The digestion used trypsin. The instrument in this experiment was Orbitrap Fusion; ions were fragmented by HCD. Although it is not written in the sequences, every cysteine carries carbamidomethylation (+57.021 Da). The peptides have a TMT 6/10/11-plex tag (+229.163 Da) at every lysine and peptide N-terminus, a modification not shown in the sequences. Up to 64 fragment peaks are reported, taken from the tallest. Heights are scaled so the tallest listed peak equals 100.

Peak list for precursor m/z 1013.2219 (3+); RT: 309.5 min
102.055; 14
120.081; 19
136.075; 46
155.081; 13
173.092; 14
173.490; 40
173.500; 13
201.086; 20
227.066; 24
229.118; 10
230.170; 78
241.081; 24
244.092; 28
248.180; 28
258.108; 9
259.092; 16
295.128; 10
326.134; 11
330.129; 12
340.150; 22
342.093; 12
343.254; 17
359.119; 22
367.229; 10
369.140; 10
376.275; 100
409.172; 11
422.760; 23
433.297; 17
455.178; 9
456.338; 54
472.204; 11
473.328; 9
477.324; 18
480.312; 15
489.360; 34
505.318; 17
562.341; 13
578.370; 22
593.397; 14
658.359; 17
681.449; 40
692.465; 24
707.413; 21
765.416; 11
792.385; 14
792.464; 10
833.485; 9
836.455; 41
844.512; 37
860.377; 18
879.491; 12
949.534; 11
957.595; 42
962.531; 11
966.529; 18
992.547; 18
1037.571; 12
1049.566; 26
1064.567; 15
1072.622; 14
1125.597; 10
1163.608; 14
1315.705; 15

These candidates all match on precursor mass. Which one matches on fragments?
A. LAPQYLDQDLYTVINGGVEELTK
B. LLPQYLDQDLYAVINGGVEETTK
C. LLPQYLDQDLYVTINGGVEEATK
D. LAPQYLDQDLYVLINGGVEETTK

B

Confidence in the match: very strong
Explained peaks:
- y1+, 376.275
- tag ion, 230.170
- b2+, 456.338
- immonium Y, 136.075
- b6+, 957.595
- y5+, 836.455
- b4+, 681.449
- b5+, 844.512
- y8+, 1049.566
- DQD internal, 359.119
- y3+, 578.370
- y4+, 707.413
- y2+, 477.324
- y7+, 992.547
- b1+, 343.254
- b9+, 1315.705
- b7+, 1072.622
- y9+, 1163.608
- immonium E, 102.055
- LDQD internal, 472.204